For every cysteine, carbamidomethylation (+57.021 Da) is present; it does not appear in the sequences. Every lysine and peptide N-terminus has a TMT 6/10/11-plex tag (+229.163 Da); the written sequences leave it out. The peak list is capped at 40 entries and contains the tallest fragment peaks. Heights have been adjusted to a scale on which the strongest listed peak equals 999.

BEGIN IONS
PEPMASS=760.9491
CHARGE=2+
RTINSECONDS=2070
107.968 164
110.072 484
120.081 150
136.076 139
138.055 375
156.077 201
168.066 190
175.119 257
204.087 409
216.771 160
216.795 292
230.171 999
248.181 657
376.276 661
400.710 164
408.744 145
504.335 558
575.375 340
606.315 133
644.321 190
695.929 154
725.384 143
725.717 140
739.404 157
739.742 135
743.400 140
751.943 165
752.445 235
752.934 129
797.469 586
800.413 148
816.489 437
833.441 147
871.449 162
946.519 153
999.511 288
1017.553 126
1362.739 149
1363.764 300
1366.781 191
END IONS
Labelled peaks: y1 +K 376.28, p-H2O 2+ 751.94, p-NH3 2+ 752.45, intact tag 230.17
Leading candidate: AAVNVSMGSVK (0.60)
Precursor neutral mass: 1519.884 Da

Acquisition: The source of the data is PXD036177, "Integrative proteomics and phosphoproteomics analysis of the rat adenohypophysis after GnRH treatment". organism=Rattus norvegicus. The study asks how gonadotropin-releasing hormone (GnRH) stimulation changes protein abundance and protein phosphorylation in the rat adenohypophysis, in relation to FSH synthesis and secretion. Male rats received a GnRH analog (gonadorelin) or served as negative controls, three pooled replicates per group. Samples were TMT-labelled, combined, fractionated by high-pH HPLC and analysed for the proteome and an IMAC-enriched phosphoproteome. Conditions of this sample: material: adenohypophysis; multiplexed conditions: negative control and GnRH (gonadorelin) treated. Digestion protease: trypsin. Spectra were acquired by HCD fragmentation; the instrument was Q Exactive HF.